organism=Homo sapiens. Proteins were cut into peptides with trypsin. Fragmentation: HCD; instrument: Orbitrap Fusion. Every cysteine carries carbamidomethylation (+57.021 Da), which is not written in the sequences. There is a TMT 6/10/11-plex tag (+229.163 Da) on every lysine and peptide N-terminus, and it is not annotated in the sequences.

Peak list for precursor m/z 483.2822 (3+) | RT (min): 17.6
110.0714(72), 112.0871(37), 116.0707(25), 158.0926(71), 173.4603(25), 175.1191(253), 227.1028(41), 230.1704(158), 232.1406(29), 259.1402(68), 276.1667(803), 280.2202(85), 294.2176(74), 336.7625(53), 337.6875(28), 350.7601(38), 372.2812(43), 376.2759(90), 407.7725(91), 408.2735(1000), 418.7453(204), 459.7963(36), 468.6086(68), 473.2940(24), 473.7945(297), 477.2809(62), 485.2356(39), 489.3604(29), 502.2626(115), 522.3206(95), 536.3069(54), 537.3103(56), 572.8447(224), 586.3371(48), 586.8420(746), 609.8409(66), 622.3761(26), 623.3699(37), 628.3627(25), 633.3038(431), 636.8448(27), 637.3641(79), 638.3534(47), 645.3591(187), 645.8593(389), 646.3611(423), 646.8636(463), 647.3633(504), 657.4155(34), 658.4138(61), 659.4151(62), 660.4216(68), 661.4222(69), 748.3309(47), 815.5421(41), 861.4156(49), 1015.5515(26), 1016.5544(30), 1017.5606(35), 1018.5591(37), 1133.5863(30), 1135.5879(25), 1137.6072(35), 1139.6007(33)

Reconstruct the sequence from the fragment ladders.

The precursor at m/z 483.2822 with charge 3+ has a neutral mass of 1446.825 Da.

y ions read from the C-terminal end; the starting point is water plus a proton (19.018):
y1 175.1191: +156.1013 = R
y2 276.1667: +101.0476 = T
y4 502.2626: +226.0959 = a gap, perhaps E + P
y5 633.3038: +131.0412 = M
y6 748.3309: +115.0271 = D
y7 861.4156: +113.0847 = L/I
What remains between the final y ion and the whole peptide (MH+)? 586.42 = K(+229.16) with the terminal +229.16

Sequence with mass gaps: KLDM[226.0959 Da]TR. Leu and Ile weigh the same, so both are written L.

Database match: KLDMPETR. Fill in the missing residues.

The gap of 226.0959 is PE, calculated 226.095.
Whole peptide: calculated 1446.827 Da, measured 1446.825.

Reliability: confident
Assigned peaks: 175.1191 (y1+); 276.1667 (y2+); 502.2626 (y4+); 633.3038 (y5+); 748.3309 (y6+); 861.4156 (y7+); 294.2176 (b1++); 350.7601 (b2++); 815.5421 (b3+); 408.2735 (b3++); 473.7945 (b4++); 522.3206 (b5++); 586.8420 (b6++); 637.3641 (b7++); 158.0926 (y1-NH3+); 259.1402 (y2-NH3+); 485.2356 (y4-NH3+); 628.3627 (b7-H2O++); 477.2809 (prec-H2O+++); 227.1028 (internal-PE); 112.0871 (imm. R-NH3); 230.1704 (cleaved tag)